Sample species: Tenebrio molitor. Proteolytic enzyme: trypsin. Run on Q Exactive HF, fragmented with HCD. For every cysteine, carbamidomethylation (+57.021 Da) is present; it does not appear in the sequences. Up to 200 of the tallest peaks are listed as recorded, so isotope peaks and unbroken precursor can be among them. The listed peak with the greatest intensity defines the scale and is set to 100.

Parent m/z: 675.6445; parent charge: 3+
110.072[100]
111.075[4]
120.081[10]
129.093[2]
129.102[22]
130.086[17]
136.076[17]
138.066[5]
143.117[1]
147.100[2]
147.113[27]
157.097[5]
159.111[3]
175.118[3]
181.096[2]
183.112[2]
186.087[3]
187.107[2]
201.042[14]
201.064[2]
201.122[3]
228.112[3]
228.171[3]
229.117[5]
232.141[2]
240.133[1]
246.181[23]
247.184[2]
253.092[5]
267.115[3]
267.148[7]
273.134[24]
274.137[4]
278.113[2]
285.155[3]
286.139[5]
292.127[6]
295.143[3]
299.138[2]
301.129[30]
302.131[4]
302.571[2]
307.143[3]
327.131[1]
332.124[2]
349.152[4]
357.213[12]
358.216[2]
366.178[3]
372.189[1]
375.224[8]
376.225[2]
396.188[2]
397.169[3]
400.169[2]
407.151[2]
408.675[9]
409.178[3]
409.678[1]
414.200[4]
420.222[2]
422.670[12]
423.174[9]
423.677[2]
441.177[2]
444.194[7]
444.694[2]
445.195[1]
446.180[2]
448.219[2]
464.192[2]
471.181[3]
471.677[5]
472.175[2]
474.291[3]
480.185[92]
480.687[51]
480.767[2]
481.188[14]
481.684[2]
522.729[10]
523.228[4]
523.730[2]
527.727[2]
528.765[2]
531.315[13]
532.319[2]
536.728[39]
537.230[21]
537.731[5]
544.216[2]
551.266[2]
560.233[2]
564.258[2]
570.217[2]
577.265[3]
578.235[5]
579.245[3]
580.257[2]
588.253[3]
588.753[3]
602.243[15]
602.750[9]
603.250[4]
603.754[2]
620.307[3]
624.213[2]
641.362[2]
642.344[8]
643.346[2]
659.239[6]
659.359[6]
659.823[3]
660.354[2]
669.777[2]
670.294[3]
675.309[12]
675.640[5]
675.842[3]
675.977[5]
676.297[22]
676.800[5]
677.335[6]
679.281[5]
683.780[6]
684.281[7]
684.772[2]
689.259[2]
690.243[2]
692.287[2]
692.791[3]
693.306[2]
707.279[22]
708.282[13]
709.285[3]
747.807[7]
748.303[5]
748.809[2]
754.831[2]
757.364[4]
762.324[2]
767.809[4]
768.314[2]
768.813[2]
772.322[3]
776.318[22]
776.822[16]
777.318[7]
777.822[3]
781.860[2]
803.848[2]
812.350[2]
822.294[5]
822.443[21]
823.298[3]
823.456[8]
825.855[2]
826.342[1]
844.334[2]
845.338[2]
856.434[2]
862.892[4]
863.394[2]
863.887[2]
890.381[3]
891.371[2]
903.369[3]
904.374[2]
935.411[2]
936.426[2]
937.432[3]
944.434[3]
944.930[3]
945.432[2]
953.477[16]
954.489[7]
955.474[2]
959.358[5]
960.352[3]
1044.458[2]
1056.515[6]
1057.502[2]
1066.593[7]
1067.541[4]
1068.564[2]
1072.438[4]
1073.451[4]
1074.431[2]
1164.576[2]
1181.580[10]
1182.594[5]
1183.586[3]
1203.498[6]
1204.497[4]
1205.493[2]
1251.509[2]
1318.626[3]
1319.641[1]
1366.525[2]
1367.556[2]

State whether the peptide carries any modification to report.
No, none.

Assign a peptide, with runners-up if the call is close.
* HYYNEHDLMYQGVEVK (99%)

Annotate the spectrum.
mz,ion
147.113,y(1)
246.181,y(2)
375.224,y(3)
474.291,y(4)
531.315,y(5)
822.443,y(7)
953.477,y(8)
1181.580,y(10)
1318.626,y(11)
659.823,y(11)(2+)
862.892,y(14)(2+)
944.434,y(15)(2+)
301.129,b(2)
464.192,b(3)
578.235,b(4)
707.279,b(5)
844.334,b(6)
422.670,b(6)(2+)
959.358,b(7)
480.185,b(7)(2+)
1072.438,b(8)
536.728,b(8)(2+)
1203.498,b(9)
602.243,b(9)(2+)
683.780,b(10)(2+)
747.807,b(11)(2+)
776.318,b(12)(2+)
825.855,b(13)(2+)
890.381,b(14)(2+)
129.102,y(1)-H2O
130.086,y(1)-NH3
228.171,y(2)-H2O
357.213,y(3)-H2O
641.362,y(6)-H2O
642.344,y(6)-NH3
446.180,b(3)-H2O
560.233,b(4)-H2O
689.259,b(5)-H2O
690.243,b(5)-NH3
471.181,b(7)-H2O(2+)
471.677,b(7)-NH3(2+)
527.727,b(8)-H2O(2+)
767.809,b(12)-NH3(2+)
273.134,a(2)
679.281,a(5)
1044.458,a(8)
675.640,precursor(3+)
157.097,GV internal
186.087,QG internal
201.122,DL-CO internal
229.117,DL internal
253.092,HD internal
278.113,YN internal
285.155,QGV internal
286.139,GVE internal
292.127,YQ internal
299.138,YY-CO internal
327.131,YY internal
349.152,YQG internal
366.178,HDL internal
414.200,QGVE internal
441.177,YYN internal
448.219,YQGV internal
544.216,YNEH internal
570.217,YYNE internal
110.072,immonium H
136.076,immonium Y
111.075,immonium H 13C
247.184,y(2) 13C
274.137,a(2) 13C
302.131,b(2) 13C
358.216,y(3)-H2O 13C
376.225,y(3) 13C
423.174,b(6)(2+) 13C
423.677,b(6)(2+) 13C2
472.175,b(7)-NH3(2+) 13C
480.687,b(7)(2+) 13C
481.188,b(7)(2+) 13C2
532.319,y(5) 13C
537.230,b(8)(2+) 13C
537.731,b(8)(2+) 13C2
602.750,b(9)(2+) 13C
603.250,b(9)(2+) 13C2
603.754,b(9)(2+) 13C3
643.346,y(6)-NH3 13C
675.977,precursor(3+) 13C
684.281,b(10)(2+) 13C
708.282,b(5) 13C
709.285,b(5) 13C2
748.303,b(11)(2+) 13C
748.809,b(11)(2+) 13C2
768.314,b(12)-NH3(2+) 13C
768.813,b(12)-NH3(2+) 13C2
776.822,b(12)(2+) 13C
777.318,b(12)(2+) 13C2
777.822,b(12)(2+) 13C3
845.338,b(6) 13C
863.394,y(14)(2+) 13C
944.930,y(15)(2+) 13C
945.432,y(15)(2+) 13C2
954.489,y(8) 13C
1204.497,b(9) 13C
1205.493,b(9) 13C2

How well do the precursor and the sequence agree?
m/z (calc) = 675.6439; error = +0.9 ppm.